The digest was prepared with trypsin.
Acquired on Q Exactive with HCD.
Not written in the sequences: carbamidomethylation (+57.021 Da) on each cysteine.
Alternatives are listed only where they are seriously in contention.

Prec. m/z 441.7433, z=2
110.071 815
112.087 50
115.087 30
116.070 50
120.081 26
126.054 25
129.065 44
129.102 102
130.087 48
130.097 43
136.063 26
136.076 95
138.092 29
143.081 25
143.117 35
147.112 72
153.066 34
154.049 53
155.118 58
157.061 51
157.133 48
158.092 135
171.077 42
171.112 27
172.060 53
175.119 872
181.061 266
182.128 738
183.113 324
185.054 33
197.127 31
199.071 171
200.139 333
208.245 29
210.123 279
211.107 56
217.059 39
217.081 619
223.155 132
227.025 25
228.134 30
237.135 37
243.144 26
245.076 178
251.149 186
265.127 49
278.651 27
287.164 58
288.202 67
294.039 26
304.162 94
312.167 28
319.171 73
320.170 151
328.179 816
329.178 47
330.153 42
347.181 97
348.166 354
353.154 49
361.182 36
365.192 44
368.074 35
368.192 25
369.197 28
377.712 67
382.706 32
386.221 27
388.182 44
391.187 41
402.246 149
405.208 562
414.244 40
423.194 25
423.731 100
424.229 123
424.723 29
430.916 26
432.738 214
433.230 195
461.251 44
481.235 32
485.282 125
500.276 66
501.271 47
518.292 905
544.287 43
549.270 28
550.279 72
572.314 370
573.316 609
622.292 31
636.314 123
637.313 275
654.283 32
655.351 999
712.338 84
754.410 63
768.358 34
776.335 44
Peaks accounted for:
175.119: y1 +R
304.162: y2 +E
405.208: y3 +T
518.292: y4 +L
655.351: y5 +H
328.179: y5 2+
377.712: y6 2+ +V
228.134: b2 +QV
365.192: b3 +H
158.092: y1-NH3
388.182: y3-NH3
500.276: y4-H2O
319.171: y5-H2O 2+
369.197: y6-NH3 2+
210.123: b2-H2O
211.107: b2-NH3
347.181: b3-H2O
348.166: b3-NH3
461.251: b4-NH3
200.139: a2
432.738: p-H2O 2+
433.230: p-NH3 2+
223.155: internal HL-CO
237.135: internal VH
251.149: internal HL
110.071: imm. H
112.087: imm. R-NH3
Peptide call: QVHLTER
Probability: 0.99
Runners-up: -
Modifications: none
Chemical formula: C37H63N13O12
Error: +0.2 ppm
Intensity explained: 53%
Neutral mass: 881.472 Da